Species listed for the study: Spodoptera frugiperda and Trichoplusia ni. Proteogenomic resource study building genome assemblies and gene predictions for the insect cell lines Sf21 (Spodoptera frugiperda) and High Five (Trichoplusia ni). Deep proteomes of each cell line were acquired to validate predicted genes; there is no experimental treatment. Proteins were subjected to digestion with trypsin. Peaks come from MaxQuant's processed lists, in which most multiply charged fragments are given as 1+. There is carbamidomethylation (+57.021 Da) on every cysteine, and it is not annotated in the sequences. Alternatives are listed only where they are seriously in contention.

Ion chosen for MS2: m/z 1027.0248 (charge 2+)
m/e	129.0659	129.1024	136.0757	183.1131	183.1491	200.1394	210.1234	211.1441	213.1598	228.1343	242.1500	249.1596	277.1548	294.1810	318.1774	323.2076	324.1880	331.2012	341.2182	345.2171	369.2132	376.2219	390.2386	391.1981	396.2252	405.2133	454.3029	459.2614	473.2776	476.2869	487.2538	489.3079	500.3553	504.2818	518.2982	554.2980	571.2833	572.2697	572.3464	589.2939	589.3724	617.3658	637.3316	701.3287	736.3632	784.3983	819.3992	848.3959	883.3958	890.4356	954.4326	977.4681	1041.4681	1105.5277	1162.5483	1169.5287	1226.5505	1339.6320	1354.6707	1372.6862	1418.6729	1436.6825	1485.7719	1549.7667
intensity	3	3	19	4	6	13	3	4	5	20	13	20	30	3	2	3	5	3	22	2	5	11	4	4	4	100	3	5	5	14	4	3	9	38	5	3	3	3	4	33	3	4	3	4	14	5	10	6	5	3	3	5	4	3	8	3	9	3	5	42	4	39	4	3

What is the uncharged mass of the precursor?
It is 2052.035 Da, since (m/z − 1.00728) × 2 gives that value.

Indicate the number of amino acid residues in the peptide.
20 residues.

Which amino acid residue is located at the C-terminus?
K, that is, lysine.

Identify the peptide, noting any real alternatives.
1. YLQVIPLGGASAM(+15.99)FPSSGNK [firm, 99%]

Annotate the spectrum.
int GA 129.0659
y1-H2O+ 129.1024
Imm-Y 136.0757
int IP-CO 183.1491
int QV-CO 200.1394
int IP 211.1441
int VI 213.1598
int QV 228.1343
int LQ 242.1500
a2+ 249.1596
b2+ 277.1548
y3+ 318.1774
int LQV 341.2182
int PLGGA 396.2252
b3+ 405.2133
int LQVI 454.3029
a4+ 476.2869
b4-NH3+ 487.2538
b4+ 504.2818
y6-H2O+ 571.2833
y6-NH3+ 572.2697
y6+ 589.2939
a5+ 589.3724
b5+ 617.3658
y7+ 736.3632
y8-CH4SO+ 819.3992
y8+ 883.3958
y9-CH4SO+ 890.4356
y9+ 954.4326
y10-CH4SO+ 977.4681
y10+ 1041.4681
y12-CH4SO+ 1105.5277
y13-CH4SO+ 1162.5483
y12+ 1169.5287
y13+ 1226.5505
y14+ 1339.6320
y15-CH4SO+ 1372.6862
y15-H2O+ 1418.6729
y15+ 1436.6825
y16-CH4SO+ 1485.7719
y16+ 1549.7667

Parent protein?
SFRICE_000616 (SFRICE_000616, A0A2H1V134, Spodoptera frugiperda), residues 539 to 558 (shared; other genes: 1).